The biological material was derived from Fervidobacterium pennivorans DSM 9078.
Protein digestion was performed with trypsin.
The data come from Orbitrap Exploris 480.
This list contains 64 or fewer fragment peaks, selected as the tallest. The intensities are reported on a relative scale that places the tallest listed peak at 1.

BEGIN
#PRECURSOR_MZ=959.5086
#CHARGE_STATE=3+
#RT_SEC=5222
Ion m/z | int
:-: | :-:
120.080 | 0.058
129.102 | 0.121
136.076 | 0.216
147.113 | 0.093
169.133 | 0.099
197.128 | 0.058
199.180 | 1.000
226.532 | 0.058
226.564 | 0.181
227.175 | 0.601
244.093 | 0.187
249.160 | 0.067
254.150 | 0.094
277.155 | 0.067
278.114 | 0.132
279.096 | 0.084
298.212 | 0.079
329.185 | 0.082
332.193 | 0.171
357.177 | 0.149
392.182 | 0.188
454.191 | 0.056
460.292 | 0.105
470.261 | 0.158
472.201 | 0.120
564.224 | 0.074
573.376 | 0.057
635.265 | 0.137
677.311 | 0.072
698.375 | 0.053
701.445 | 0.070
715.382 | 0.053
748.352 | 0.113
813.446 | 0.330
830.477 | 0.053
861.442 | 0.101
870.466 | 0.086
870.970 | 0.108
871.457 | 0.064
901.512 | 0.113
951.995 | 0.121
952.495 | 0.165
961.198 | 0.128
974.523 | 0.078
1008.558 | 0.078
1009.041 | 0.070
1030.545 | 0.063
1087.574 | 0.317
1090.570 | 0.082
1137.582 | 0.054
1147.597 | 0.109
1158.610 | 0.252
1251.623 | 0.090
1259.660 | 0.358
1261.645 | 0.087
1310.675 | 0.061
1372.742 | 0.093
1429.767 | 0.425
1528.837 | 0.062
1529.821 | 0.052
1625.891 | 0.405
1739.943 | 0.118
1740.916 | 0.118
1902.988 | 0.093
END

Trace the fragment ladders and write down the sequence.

The neutral mass is 2875.504 Da for the 3+ precursor at m/z 959.5086.

In the y series, reading runs from the C-terminus and begins at water plus a proton (19.018):
y1 147.113: +128.095 = K
y3 332.193: +185.080 = a gap, perhaps A + N, or G + Q
y4 460.292: +128.099 = K
y5 573.376: +113.084 = L/I
y7 830.477: +257.101 = a gap, perhaps A + W, or C(+57.02) + P, or E + Q
y8 901.512: +71.035 = A
y9 1030.545: +129.033 = E
y10 1087.574: +57.029 = G
y11 1158.610: +71.036 = A
y12 1259.660: +101.050 = T
y13 1372.742: +113.082 = L/I
y14 1429.767: +57.025 = G
y15 1528.837: +99.070 = V
y16 1625.891: +97.054 = P
y17 1739.943: +114.052 = N
y18 1902.988: +163.045 = Y
Remaining mass between the last y ion and MH+: 973.52 = a gap (residues unknown)

b-ion ladder, read starting at the N-terminus, from a single proton (1.007):
b2 227.175: +226.168 = tentatively L/I + L/I
b3 298.212: +71.037 = A
b5 470.261: +172.049 = a gap, perhaps D + G
b7 698.375: +228.114 = a gap, perhaps D + L/I, or E + V
b8 861.442: +163.067 = Y
b9 974.523: +113.081 = L/I
b10 1137.582: +163.059 = Y
b11 1251.623: +114.041 = N

That gives {226.168}A{172.049}{228.114}YLYNPVGLTAGEA{257.101}LK{185.080}K; these steps do not settle the rest. L stands for leucine or isoleucine, which have the same mass.

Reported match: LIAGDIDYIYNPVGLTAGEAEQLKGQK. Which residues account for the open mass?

LI accounts for the 226.168 gap (calc. 226.168).
GD accounts for the 172.049 gap (calc. 172.048).
ID accounts for the 228.114 gap (calc. 228.111).
EQ accounts for the 257.101 gap (calc. 257.101).
GQ accounts for the 185.080 gap (calc. 185.080).
The whole peptide comes to 2875.497 Da, against 2875.504 measured.

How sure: 99%
Ion assignments: 129.102 (y1-18); 136.076 (imm. Y); 147.113 (y1); 169.133 (PV-28 internal); 197.128 (PV internal); 199.180 (a2); 227.175 (b2); 244.093 (AGD internal); 249.160 (YI-28 internal); 254.150 (PVG internal); 277.155 (YI internal); 278.114 (YN internal); 279.096 (DY internal); 298.212 (b3); 332.193 (y3); 357.177 (IAGD internal); 392.182 (IDY internal); 460.292 (y4); 470.261 (b5); 573.376 (y5); 698.375 (b7); 715.382 (y14^2); 813.446 (y16^2); 830.477 (y7); 861.442 (b8); 870.466 (y17^2); 870.970 (y17^2 13C); 901.512 (y8); 951.995 (y18^2); 952.495 (y18^2 13C); 974.523 (b9); 1008.558 (y19^2); 1030.545 (y9); 1087.574 (y10); 1137.582 (b10); 1147.597 (y21^2); 1158.610 (y11); 1251.623 (b11); 1259.660 (y12); 1261.645 (y23^2); 1372.742 (y13); 1429.767 (y14); 1528.837 (y15); 1625.891 (y16); 1739.943 (y17); 1902.988 (y18)